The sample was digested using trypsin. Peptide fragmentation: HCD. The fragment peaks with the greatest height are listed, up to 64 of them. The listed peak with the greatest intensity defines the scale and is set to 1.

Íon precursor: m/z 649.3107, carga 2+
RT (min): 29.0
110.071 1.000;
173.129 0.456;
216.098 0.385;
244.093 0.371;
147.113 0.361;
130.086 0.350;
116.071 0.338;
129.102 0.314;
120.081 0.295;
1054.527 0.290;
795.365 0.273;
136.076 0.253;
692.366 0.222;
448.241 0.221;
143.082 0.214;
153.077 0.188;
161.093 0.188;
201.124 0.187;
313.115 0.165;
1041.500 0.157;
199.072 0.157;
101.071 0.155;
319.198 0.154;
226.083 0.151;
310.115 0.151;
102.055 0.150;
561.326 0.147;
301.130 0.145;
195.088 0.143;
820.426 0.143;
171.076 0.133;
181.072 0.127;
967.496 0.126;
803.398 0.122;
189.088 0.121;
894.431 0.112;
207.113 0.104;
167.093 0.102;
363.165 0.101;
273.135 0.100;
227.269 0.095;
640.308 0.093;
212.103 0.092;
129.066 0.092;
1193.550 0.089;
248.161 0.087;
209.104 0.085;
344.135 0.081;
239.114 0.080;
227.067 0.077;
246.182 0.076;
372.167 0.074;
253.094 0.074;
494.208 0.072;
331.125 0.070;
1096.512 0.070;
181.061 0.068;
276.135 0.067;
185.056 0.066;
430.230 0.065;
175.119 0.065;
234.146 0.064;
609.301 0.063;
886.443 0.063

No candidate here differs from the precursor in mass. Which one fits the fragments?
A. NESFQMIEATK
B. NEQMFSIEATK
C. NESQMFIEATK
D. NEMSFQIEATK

A.

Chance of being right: 99%
Ions assigned: 101.071 [imm(Q)] | 102.055 [imm(E)] | 120.081 [imm(F)] | 129.102 [y1-H2O] | 130.086 [y1-NH3] | 147.113 [y1] | 216.098 [a2] | 226.083 [b2-H2O] | 227.067 [b2-NH3] | 244.093 [b2] | 248.161 [y2] | 313.115 [b3-H2O] | 319.198 [y3] | 331.125 [b3] | 363.165 [int SFQ] | 430.230 [y4-H2O] | 448.241 [y4] | 494.208 [int SFQM] | 561.326 [y5] | 640.308 [prec-H2O++] | 692.366 [y6] | 803.398 [y7-NH3] | 820.426 [y7] | 967.496 [y8] | 1054.527 [y9]